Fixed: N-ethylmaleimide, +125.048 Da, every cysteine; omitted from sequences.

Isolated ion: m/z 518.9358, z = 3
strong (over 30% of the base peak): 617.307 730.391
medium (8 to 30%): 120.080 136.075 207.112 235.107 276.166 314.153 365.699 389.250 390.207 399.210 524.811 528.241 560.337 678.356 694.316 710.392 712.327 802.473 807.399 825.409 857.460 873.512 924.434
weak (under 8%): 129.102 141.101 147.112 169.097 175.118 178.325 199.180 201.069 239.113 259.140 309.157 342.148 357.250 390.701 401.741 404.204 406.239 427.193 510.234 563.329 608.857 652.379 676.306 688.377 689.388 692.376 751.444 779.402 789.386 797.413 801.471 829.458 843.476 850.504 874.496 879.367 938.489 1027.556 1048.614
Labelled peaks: 175.118 -> y1, 276.166 -> y2, 389.250 -> y3, 617.307 -> y4, 309.157 -> y4^2, 730.391 -> y5, 365.699 -> y5^2, 843.476 -> y6, 1027.556 -> y8, 427.193 -> b4, 528.241 -> b5, 712.327 -> b7, 825.409 -> b8, 938.489 -> b9, 259.140 -> y2-NH3, 510.234 -> b5-H2O, 694.316 -> b7-H2O, 807.399 -> b8-H2O, 404.204 -> b8-H2O^2, 797.413 -> a8, 239.113 -> TH internal, 314.153 -> LC-CO internal, 342.148 -> LC internal
Shortlist:
1) TSTHTPSILCLTR [0.99]
Modifications: only the fixed ones | Monoisotopic mass: 1553.7872 Da | Precursor mass error: -1.0 ppm | Peptide ends: one end was not made by the enzyme | Residues the ladder does not order: T1-H4, P6-S7

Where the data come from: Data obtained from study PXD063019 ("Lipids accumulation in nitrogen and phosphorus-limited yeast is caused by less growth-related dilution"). The study covers Yarrowia lipolytica and Rhodotorula toruloides. Recorded for this sample: strain: IFO0880; material: cells; method: label-free data-dependent acquisition, Orbitrap Fusion Lumos. The protein sample was treated with trypsin for digestion. Fragmentation mode: HCD.